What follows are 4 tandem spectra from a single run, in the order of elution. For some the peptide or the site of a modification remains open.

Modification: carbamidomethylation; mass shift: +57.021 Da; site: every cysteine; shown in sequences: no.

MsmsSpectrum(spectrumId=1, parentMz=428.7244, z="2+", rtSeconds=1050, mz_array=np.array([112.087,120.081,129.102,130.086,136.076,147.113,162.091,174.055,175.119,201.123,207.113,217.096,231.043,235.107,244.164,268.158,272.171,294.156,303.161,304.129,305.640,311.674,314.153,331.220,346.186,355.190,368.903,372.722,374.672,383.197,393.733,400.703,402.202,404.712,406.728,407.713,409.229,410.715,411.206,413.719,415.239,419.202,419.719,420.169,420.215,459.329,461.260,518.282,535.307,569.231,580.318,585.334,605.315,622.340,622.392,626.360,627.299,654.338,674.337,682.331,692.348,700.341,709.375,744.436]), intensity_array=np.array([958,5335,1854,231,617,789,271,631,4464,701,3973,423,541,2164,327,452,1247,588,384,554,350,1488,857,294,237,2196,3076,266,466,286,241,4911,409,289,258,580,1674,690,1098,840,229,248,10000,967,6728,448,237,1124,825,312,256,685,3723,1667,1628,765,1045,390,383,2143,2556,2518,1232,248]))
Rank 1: FSSGFRR
Estimated confidence: 95%
Monoisotopic mass: 855.4351 Da; Mass error: -1.0 ppm; Order taken from the database: G4-F5
Ions assigned: 112.087: Imm-R-17 | 120.081: Imm-F | 175.119: y1 | 207.113: a2 | 217.096: b2-18 | 235.107: b2 | 268.158: y4^2 | 303.161: y5-17^2 | 304.129: b3-18 | 311.674: y5^2 | 331.220: y2 | 346.186: y6-18^2 | 355.190: y6^2 | 419.719: precursor-18^2 | 420.215: precursor-17^2 | 461.260: y3-17 | 518.282: y4-17 | 535.307: y4 | 605.315: y5-17 | 622.340: y5 | 654.338: a6 | 682.331: b6 | 692.348: y6-17 | 709.375: y6

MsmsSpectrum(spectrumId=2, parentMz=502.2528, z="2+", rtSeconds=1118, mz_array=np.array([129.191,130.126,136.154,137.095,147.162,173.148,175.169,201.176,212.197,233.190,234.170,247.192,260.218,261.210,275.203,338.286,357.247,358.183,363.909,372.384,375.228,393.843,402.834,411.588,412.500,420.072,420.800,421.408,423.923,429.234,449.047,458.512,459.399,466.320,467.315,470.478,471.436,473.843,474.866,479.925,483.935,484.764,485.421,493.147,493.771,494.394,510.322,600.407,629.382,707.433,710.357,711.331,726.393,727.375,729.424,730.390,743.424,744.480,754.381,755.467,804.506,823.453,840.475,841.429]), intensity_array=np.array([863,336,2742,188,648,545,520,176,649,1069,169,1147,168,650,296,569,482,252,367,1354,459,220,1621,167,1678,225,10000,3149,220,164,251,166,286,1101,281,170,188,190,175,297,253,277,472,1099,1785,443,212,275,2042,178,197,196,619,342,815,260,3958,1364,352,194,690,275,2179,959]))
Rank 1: YPNYKYR
Estimated confidence: 60%
Ions assigned: -

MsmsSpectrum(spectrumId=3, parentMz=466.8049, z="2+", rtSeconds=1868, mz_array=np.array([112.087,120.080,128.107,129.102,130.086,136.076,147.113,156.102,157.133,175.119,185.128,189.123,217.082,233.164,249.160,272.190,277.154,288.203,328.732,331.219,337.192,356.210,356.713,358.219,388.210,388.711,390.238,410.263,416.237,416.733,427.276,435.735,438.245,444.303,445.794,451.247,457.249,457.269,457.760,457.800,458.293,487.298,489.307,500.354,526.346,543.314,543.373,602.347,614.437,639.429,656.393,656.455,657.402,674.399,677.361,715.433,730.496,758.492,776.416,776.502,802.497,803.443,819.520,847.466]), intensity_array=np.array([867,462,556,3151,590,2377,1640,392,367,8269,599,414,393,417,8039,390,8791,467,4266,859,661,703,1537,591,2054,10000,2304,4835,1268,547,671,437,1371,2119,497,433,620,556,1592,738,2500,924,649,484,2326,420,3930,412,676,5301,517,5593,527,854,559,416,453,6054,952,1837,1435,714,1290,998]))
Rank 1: IYIVLRR
Estimated confidence: 99%
Monoisotopic mass: 931.5967 Da; Mass error: -1.6 ppm; Order taken from the database: none
Ions assigned: 112.087: Imm-R-17 | 136.076: Imm-Y | 175.119: y1 | 249.160: a2 | 272.190: y4^2 | 277.154: b2 | 328.732: y5^2 | 331.219: y2 | 390.238: b3 | 410.263: y6^2 | 427.276: y3-17 | 444.303: y3 | 457.800: precursor-18^2 | 458.293: precursor-17^2 | 489.307: b4 | 526.346: y4-17 | 543.373: y4 | 639.429: y5-17 | 656.455: y5 | 730.496: a6 | 758.492: b6 | 802.497: y6-17 | 819.520: y6

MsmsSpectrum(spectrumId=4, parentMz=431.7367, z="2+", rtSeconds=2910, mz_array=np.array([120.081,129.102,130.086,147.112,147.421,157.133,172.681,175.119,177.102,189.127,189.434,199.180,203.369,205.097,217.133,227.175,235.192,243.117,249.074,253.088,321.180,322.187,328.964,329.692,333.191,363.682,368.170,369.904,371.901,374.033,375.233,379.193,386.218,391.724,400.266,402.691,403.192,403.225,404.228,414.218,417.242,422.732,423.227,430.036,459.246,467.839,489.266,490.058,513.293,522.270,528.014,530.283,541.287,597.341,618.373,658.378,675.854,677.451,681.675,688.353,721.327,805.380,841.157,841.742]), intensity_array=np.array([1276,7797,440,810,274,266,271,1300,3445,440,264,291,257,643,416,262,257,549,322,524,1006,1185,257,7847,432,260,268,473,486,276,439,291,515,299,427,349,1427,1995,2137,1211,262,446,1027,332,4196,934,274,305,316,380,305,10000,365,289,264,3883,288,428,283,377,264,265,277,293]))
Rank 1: GFKAHFR
Estimated confidence: 99%
Monoisotopic mass: 861.4610 Da; Mass error: -2.4 ppm; Order taken from the database: none
Ions assigned: 120.081: Imm-F | 175.119: y1 | 177.102: a2 | 205.097: b2 | 321.180: y5-17^2 | 322.187: y2 | 329.692: y5^2 | 333.191: b3 | 386.218: b4-18 | 403.225: y6^2 | 404.228: b4 | 422.732: precursor-18^2 | 423.227: precursor-17^2 | 459.246: y3 | 513.293: a5 | 530.283: y4 | 541.287: b5 | 658.378: y5 | 688.353: b6

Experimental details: The sample: run type: standard. Spectra were acquired by HCD fragmentation. These are synthetic peptides, not a digest.